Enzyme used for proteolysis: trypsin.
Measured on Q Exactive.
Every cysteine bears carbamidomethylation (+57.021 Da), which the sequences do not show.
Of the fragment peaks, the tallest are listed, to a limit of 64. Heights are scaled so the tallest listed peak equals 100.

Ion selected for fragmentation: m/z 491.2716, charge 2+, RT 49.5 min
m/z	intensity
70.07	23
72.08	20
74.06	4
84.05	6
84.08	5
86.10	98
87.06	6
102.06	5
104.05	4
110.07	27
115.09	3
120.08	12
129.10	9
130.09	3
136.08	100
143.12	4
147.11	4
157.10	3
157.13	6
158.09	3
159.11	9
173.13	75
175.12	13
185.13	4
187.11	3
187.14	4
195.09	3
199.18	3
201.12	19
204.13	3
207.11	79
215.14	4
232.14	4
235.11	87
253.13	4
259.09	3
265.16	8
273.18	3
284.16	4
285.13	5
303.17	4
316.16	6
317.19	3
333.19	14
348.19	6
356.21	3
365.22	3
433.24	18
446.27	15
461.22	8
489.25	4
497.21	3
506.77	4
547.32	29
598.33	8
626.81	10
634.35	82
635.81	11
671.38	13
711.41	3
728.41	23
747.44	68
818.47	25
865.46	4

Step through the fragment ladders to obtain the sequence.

At charge 2+, a precursor m/z of 491.2716 gives a neutral mass of 980.529 Da.

y ladder from the C-terminus, baseline water + proton = 19.018:
y1 175.12: +156.10 = R
y2 232.14: +57.02 = G
y3 333.19: +101.05 = T
y4 446.27: +113.08 = L/I
y5 547.32: +101.05 = T
y6 634.35: +87.03 = S
y7 747.44: +113.09 = L/I
y8 818.47: +71.03 = A
From the last y ion up to MH+: 163.07 = Y

b-ion series, N-terminus onward, starting at 1.007 (a proton):
b2 235.11: +234.10 = possibly A + Y, or F + S, or H + P (order not shown)
b3 348.19: +113.08 = L/I

The peptide YALSTITGR is the match, with a theoretical mass of 980.529 Da. The masses do not tell L from I, so that choice is not read from the ladders.

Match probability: 99%
Assigned peaks: 74.06 [immonium T]; 86.10 [immonium L/I]; 136.08 [immonium Y]; 157.13 [int. AL-28]; 158.09 [y1-17]; 173.13 [int. LS-28]; 175.12 [y1]; 185.13 [int. AL]; 187.14 [int. TI-28]; 201.12 [int. LS]; 207.11 [a2]; 215.14 [int. TI]; 232.14 [y2]; 235.11 [b2]; 265.16 [y5-18^2]; 316.16 [y3-17]; 333.19 [y3]; 348.19 [b3]; 365.22 [y7-18^2]; 446.27 [y4]; 547.32 [y5]; 634.35 [y6]; 747.44 [y7]; 818.47 [y8]